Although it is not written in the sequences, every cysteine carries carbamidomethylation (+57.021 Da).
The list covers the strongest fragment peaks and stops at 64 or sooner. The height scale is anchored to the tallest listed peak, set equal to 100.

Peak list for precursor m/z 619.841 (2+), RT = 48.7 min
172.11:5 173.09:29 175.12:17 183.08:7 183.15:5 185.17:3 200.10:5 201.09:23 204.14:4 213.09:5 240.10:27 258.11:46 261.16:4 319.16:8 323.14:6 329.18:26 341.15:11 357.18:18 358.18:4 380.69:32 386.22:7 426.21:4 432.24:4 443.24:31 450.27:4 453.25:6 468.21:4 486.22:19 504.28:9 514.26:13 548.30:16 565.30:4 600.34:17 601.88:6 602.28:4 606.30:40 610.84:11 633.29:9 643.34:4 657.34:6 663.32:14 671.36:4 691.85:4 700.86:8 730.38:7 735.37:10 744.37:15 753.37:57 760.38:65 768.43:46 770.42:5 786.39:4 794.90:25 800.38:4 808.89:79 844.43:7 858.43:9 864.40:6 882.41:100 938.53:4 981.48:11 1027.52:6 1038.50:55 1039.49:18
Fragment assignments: y2 +GK 204.14, y3 +N(deam) 319.16, y4 +I 432.24, y6 +PA 600.34, y8 +PA 768.43, y10 +GL 938.53, b2 +QA 200.10, b4 +TG 358.18, b2-NH3 183.08, b4-NH3 341.15, b5-H2O 453.25, a2 172.11, precursor-H2O^2 610.84
Candidate peptides:
* QATGLPAPAIN(deam)GK (confidence 0.90)
PTMs: deamidation on N11
Elemental formula: C54H91N15O18
Observed mass: 1237.667 Da

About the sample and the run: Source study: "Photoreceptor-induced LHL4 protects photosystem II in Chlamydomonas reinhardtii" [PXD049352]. The sample comes from Chlamydomonas reinhardtii. Peptides were produced with trypsin as the protease. Mass spectrometer: Orbitrap Exploris 480.